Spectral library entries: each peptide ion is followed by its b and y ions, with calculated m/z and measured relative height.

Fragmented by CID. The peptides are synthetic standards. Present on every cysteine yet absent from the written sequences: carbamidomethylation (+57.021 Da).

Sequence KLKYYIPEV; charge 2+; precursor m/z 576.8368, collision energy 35
```text
(809.492,100) <b6>
(344.182,73) <y3>
(518.297,60) <b8^2>
(457.266,7) <y4>
(1024.571,7) <y8>
(453.776,6) <b7^2>
(696.408,6) <b5>
(911.487,4) <y7>
(370.281,3) <b3>
(1035.587,3) <b8>
(242.186,2) <b2>
(247.129,2) <y2>
(533.345,2) <b4>
(906.545,2) <b7>
(783.392,1) <y6>
```

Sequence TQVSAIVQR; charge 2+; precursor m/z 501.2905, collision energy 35
```text
(772.468,100) <y7>
(673.399,62) <y6>
(230.114,51) <b2>
(329.182,26) <b3>
(402.246,22) <y3>
(515.330,15) <y4>
(586.367,12) <y5>
(303.178,8) <y2>
(600.335,8) <b6>
(416.214,6) <b4>
(487.251,5) <b5>
(827.462,5) <b8>
(699.404,4) <b7>
(175.119,3) <y1>
(450.767,3) <y8^2>
(386.737,2) <y7^2>
```

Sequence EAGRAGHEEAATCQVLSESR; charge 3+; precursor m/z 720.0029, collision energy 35
```text
(690.378,100) <y6>
(591.310,94) <y5>
(540.261,68) <y9^2>
(478.226,65) <y4>
(504.728,65) <b10^2>
(784.350,65) <b15^2>
(670.786,45) <b13^2>
(679.327,45) <b7>
(734.815,45) <b14^2>
(840.892,45) <b16^2>
(1079.515,45) <y9>
(590.771,42) <b12^2>
(675.820,42) <y12^2>
(978.467,42) <y8>
(818.437,39) <y7>
(469.210,32) <b9^2>
(979.461,29) <y18^2>
(1150.552,29) <y10>
(948.929,26) <b18^2>
(262.151,23) <y2>
(391.194,23) <y3>
(542.268,23) <b6>
(884.408,23) <b17^2>
(950.950,19) <y17^2>
(404.688,16) <b8^2>
(992.445,16) <b19^2>
(258.108,13) <b3>
(414.210,13) <b4>
(489.737,13) <y8^2>
(808.370,13) <b8>
(937.412,13) <b9>
(485.247,10) <b5>
(575.780,10) <y10^2>
(611.298,10) <y11^2>
(837.381,10) <y15^2>
(872.900,10) <y16^2>
(1008.449,10) <b10>
(1014.979,10) <y19^2>
(1221.589,10) <y11>
(340.167,6) <b7^2>
(409.722,6) <y7^2>
(808.870,6) <y14^2>
(1180.534,6) <b12>
(239.616,3) <y4^2>
(271.638,3) <b6^2>
(296.158,3) <y5^2>
(345.693,3) <y6^2>
(740.341,3) <y13^2>
```

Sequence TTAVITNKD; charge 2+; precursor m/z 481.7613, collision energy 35
```text
(590.314,100) <y5>
(760.420,90) <y7>
(373.208,67) <b4>
(415.243,50) <b8^2>
(689.383,40) <y6>
(203.103,31) <b2>
(345.195,29) <y6^2>
(274.140,19) <b3>
(376.183,17) <y3>
(829.478,17) <b8>
(262.140,14) <y2>
(587.340,14) <b6>
(486.292,12) <b5>
(380.714,10) <y7^2>
(431.237,5) <y8^2>
(701.383,5) <b7>
```

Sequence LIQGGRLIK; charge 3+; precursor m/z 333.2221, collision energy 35
```text
(386.245,100) <y7^2>
(227.175,14) <b2>
(442.787,13) <y8^2>
(322.216,8) <y6^2>
(355.234,2) <b3>
```

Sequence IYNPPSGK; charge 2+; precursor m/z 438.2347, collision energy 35
```text
(599.315,100) <y6>
(485.272,50) <y5>
(277.155,38) <b2>
(391.198,24) <b3>
(762.378,7) <y7>
(388.219,3) <y4>
(300.161,2) <y6^2>
(381.693,2) <y7^2>
```

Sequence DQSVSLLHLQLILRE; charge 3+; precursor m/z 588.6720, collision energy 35
```text
(760.962,100) <y13^2>
(717.446,27) <y12^2>
(667.911,26) <y11^2>
(244.093,9) <b2>
(567.853,7) <y9^2>
(511.311,5) <y8^2>
(624.395,4) <y10^2>
(808.978,4) <b14^2>
(643.414,3) <y5>
(331.125,2) <b3>
(530.330,2) <y4>
(209.126,1) <y3^2>
(417.246,1) <y3>
(430.193,1) <b4>
(561.301,1) <b10^2>
```

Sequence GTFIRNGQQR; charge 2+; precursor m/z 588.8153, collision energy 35
```text
(602.300,100) <y5>
(288.169,77) <b5^2>
(1002.512,58) <b9>
(488.258,50) <y4>
(874.453,50) <b8>
(575.330,42) <b5>
(501.759,32) <b9^2>
(175.119,31) <y1>
(509.781,26) <y8^2>
(303.178,24) <y2>
(419.229,21) <b4>
(436.246,21) <y7^2>
(373.701,19) <b7^2>
(689.373,19) <b6>
(746.394,19) <b7>
(560.305,18) <y9^2>
(431.236,16) <y3>
(306.145,15) <b3>
(437.730,6) <b8^2>
(379.704,5) <y6^2>
(758.402,5) <y6>
(345.190,3) <b6^2>
(871.486,3) <y7>
```

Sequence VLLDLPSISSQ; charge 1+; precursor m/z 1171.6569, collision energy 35
```text
(618.309,100) <y6>
(851.524,53) <b8>
(738.440,24) <b7>
(731.393,20) <y7>
(938.556,16) <b9>
(1025.588,12) <b10>
(959.504,11) <y9>
(554.355,7) <b5>
(846.420,6) <y8>
(441.271,4) <b4>
(651.408,2) <b6>
(434.225,1) <y4>
```